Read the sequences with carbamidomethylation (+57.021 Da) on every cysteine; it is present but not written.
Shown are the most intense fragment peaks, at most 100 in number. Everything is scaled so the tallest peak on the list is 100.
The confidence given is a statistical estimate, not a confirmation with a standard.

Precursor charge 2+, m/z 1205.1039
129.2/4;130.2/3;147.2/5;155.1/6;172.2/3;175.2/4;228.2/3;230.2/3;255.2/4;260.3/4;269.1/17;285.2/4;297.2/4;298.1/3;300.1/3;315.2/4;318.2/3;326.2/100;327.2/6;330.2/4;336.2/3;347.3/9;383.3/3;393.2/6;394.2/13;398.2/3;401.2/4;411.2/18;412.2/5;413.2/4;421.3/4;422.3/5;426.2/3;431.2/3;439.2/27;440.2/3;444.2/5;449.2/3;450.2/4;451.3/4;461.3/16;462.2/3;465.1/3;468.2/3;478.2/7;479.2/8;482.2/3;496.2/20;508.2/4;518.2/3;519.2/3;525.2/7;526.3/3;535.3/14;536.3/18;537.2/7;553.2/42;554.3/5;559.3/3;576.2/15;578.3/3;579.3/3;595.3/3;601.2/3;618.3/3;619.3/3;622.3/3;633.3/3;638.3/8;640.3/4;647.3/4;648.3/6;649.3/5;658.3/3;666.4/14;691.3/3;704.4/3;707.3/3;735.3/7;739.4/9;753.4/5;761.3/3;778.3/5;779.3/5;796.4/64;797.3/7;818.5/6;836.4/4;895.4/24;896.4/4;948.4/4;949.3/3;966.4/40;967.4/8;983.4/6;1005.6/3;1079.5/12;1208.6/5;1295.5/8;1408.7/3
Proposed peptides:
1. [Delta:H(2)C(2)]-AGNGLGGLSTM[Oxidation]LSEIAVGYDNSLK (prob. 0.90)
PTMs: an acetaldehyde adduct on the N-terminus and oxidation on M11
Theoretical neutral mass: 2408.1893 Da
Precursor error: +1.6 ppm
Intensity explained: 74%
Organism: Salmonella phage
Order taken from the database: A1-G2, T10-M11
Fragment annotation:
| m/z | ion |
|---|---|
| 147.2 | y1 |
| 155.1 | b2 |
| 260.3 | y2 |
| 269.1 | b3 |
| 326.2 | b4 |
| 330.2 | y3-NH3 |
| 347.3 | y3 |
| 411.2 | a5 |
| 421.3 | b5-H2O |
| 422.3 | b5-NH3 |
| 439.2 | b5 |
| 440.2 | b5 M+1 |
| 444.2 | y4-NH3 |
| 461.3 | y4 |
| 462.2 | y4 M+1 |
| 468.2 | a6 |
| 478.2 | b6-H2O |
| 479.2 | b6-NH3 |
| 496.2 | b6 |
| 525.2 | a7 |
| 535.3 | b7-H2O |
| 536.3 | b7-NH3 |
| 537.2 | b7-NH3 M+1 |
| 553.2 | b7 |
| 554.3 | b7 M+1 |
| 559.3 | y5-NH3 |
| 576.2 | y5 |
| 638.3 | a8 |
| 666.4 | b8 |
| 735.3 | b9-H2O |
| 739.4 | y6 |
| 753.4 | b9 |
| 796.4 | y7 |
| 797.3 | y7 M+1 |
| 836.4 | b10-H2O |
| 895.4 | y8 |
| 896.4 | y8 M+1 |
| 966.4 | y9 |
| 967.4 | y9 M+1 |
| 983.4 | b11-H2O |
| 1079.5 | y10 |
| 1208.6 | y11 |
| 1295.5 | y12 |
| 1408.7 | y13 |

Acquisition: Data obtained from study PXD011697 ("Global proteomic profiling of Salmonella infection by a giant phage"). The sample derives from Salmonella phage SPN3US. Enzyme: trypsin. Measured on Orbitrap Fusion Lumos. Fragment tolerance: 0.5 m/z.